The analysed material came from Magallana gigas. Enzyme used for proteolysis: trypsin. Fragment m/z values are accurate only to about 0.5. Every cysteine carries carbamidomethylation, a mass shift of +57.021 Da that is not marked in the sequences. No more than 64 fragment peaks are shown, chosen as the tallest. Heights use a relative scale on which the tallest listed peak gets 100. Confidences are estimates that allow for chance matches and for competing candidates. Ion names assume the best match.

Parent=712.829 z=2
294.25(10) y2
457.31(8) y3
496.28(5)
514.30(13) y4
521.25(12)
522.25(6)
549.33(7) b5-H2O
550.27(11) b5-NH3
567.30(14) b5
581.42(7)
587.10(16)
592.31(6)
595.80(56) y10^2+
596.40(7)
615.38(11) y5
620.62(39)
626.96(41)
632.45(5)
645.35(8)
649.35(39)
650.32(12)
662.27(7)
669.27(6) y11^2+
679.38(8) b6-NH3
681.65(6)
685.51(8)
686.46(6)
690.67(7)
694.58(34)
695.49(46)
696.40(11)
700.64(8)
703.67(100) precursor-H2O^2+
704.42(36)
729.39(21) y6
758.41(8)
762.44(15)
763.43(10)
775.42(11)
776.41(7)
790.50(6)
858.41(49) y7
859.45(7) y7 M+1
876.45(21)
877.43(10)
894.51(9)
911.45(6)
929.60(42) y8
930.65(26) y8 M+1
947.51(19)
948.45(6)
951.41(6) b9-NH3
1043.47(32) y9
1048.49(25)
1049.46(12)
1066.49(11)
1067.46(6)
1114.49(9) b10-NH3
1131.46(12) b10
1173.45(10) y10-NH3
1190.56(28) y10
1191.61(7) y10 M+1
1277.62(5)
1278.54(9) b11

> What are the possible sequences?
SFFNAENTGYFK
ID confidence: 99%

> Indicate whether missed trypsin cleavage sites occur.
Missed sites: 0.

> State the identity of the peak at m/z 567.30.
The signal at m/z 567.30 corresponds to b5, namely the first 5 residues (SFFNA), charge 1+.

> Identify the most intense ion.
At m/z 703.67 the ion is precursor-H2O^2+, which denotes the whole peptide after loss of water.